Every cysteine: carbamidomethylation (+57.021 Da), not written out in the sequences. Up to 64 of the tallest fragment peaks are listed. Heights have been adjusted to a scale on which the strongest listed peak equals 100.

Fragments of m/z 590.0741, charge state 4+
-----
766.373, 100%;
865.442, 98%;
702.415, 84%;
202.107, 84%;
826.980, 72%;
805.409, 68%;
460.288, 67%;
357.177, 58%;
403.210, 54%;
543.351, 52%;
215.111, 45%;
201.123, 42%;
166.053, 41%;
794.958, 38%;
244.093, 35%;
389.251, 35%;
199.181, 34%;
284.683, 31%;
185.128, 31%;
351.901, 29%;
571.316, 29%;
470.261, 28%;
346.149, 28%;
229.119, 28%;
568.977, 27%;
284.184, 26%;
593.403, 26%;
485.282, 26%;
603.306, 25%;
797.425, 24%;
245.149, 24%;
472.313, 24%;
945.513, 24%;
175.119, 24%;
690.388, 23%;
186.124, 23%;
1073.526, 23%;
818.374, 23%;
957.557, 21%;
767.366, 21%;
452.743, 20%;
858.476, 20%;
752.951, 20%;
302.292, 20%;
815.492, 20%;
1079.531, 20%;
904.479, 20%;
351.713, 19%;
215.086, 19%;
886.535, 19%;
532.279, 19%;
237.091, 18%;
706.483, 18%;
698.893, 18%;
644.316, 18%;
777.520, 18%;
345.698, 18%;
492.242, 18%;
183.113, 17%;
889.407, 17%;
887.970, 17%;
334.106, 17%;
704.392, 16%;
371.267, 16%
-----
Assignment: LDQLIADM(ox)AGKDIAALIEAGKGK
Certainty: confident
Mods: oxidation on M8
Chemical formula: C102H177N27O34S
Calculated monoisotopic mass: 2356.2672 Da
Share of listed intensity explained: 25%
Protein: 60S acidic ribosomal protein P2 (Esi_0080_0071, D7G7B6)
Position in protein: 32-54
Taxon: Ectocarpus siliculosus
Precursor neutral mass: 2356.267 Da
Stretches of unproven order: L1-D2, A6-D12, I13-A14, I17-E18, G20-K23
Annotated peaks:
| m/z | ion |
|---|---|
| 186.124 | y2-H2O |
| 201.123 | a2 |
| 229.119 | b2 |
| 334.106 | int(ADM(ox)) |
| 351.713 | y7 2+ |
| 357.177 | b3 |
| 389.251 | y4 |
| 460.288 | y5 |
| 470.261 | b4 |
| 571.316 | y6-H2O |
| 644.316 | b12 2+ |
| 702.415 | y7 |
| 815.492 | y8 |
| 886.535 | y9 |
| 887.970 | y18 2+ |

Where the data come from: The biological source of the sample is Ectocarpus siliculosus. Recorded for this sample: strain: Ec32; material: histones from isolated nuclei; extract: acid-extracted histones, SDS-PAGE gel band, protease digest. The proteins underwent trypsin digestion. Fragment spectra were generated by HCD and measured on Q Exactive HF-X.